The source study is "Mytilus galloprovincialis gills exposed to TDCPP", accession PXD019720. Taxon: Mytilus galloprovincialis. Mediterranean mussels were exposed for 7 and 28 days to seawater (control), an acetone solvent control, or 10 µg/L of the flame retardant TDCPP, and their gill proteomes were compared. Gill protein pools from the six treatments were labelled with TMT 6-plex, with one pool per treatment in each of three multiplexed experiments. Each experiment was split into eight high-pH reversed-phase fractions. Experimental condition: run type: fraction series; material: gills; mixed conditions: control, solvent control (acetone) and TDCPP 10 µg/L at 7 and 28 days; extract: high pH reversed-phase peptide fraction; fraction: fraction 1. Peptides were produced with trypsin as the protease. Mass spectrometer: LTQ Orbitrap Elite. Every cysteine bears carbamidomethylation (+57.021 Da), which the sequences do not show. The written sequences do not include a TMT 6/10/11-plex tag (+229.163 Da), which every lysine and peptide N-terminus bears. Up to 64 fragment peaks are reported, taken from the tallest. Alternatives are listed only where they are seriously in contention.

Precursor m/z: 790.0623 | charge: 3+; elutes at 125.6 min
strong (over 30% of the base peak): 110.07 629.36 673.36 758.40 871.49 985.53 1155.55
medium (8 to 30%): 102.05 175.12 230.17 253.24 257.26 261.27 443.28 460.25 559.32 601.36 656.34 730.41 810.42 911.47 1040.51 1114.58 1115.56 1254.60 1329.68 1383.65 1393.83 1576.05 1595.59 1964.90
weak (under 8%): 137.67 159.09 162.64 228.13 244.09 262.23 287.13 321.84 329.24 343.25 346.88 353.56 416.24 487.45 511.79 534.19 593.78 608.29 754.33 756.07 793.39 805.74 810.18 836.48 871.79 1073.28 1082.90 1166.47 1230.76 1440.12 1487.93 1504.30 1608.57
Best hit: VNWELNEVDETHNVGVER
Assignment confidence: very high
Monoisotopic mass: 2367.1658 Da
Matched intensity: 71%
Protein match: Transglutaminase 1 (MGAL_10B017019, A0A8B6CK43)
Precursor neutral mass: 2367.165 Da
Residues the ladder does not order: G15-E17
Peaks accounted for: Imm-E (102.05); Imm-H (110.07); Imm-W (159.09); y1 (175.12); internal LN (228.13); cleaved tag (230.17); internal NE (244.09); y2-NH3 (287.13); b1 (329.24); b2 (443.28); y4 (460.25); y5 (559.32); a3 (601.36); b3 (629.36); y6-NH3 (656.34); y6 (673.36); a4 (730.41); b4 (758.40); y7-NH3 (793.39); y7 (810.42); b5 (871.49); y8 (911.47); b6 (985.53); y9 (1040.51); b7 (1114.58); y10 (1155.55); y11 (1254.60); y12 (1383.65)